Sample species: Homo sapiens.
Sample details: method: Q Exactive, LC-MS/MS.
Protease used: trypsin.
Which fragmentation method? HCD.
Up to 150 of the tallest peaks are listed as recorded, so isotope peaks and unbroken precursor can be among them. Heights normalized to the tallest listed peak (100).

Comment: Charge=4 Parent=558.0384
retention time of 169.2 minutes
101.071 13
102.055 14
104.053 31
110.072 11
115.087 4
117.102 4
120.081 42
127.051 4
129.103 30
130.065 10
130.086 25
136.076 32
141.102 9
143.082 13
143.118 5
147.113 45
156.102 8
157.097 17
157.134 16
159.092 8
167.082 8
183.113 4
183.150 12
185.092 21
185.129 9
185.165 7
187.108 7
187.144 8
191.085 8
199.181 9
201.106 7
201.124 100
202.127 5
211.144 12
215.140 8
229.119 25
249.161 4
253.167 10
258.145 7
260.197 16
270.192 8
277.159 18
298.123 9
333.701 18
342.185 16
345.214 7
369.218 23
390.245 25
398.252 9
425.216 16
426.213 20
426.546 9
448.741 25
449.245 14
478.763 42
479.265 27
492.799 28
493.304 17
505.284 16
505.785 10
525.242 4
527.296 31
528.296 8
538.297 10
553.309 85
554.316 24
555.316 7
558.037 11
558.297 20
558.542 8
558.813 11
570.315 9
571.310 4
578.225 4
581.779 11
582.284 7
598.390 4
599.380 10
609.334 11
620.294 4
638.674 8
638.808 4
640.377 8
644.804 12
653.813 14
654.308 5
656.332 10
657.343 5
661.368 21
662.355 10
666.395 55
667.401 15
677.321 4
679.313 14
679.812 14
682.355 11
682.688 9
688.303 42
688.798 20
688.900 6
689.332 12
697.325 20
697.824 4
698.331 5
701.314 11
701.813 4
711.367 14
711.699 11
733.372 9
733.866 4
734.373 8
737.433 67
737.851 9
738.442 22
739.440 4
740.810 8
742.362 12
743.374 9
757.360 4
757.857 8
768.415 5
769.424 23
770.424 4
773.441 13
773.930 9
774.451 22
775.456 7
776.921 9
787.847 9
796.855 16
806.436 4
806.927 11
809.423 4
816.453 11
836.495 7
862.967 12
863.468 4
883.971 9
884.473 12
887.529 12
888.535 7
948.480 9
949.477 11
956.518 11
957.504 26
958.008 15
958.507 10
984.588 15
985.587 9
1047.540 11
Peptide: PSMFDVSRELGSSVALYSRK
Certainty: confident
Modifications: none | Chemical formula: C97H157N27O31S | Calculated mass: 2228.1260 Da | Error: -0.7 ppm | Bonds covered: 15 of 19 | Order taken from the database: S7-E9, G11-S12, S18-R19
What each peak is: 147.11 y1+, 390.25 y3+, 553.31 y4+, 277.16 y4++, 666.40 y5+, 333.70 y5++, 737.43 y6+, 369.22 y6++, 836.50 y7+, 776.92 y14++, 883.97 y16++, 957.50 y17++, 638.67 y17+++, 682.36 y18+++, 711.37 y19+++, 185.09 b2+, 578.23 b5+, 525.24 b9++, 581.78 b10++, 653.81 b12++, 697.33 b13++, 129.10 y1-H2O+, 130.09 y1-NH3+, 768.42 y14-NH3++, 167.08 b2-H2O+, 298.12 b3-H2O+, 644.80 b12-H2O++, 737.85 b14-H2O++, 157.10 a2+, 558.04 precursor++++, 258.15 int. LGS, 102.06 imm E, 104.05 imm M, 120.08 imm F, 136.08 imm Y, 554.32 y4+ M+1, 555.32 y4+ M+2, 582.28 b10++ M+1, 667.40 y5+ M+1, 682.69 y18+++ M+1, 697.82 b13++ M+1, 698.33 b13++ M+2, 711.70 y19+++ M+1, 738.44 y6+ M+1, 739.44 y6+ M+2, 884.47 y16++ M+1, 958.01 y17++ M+1, 958.51 y17++ M+2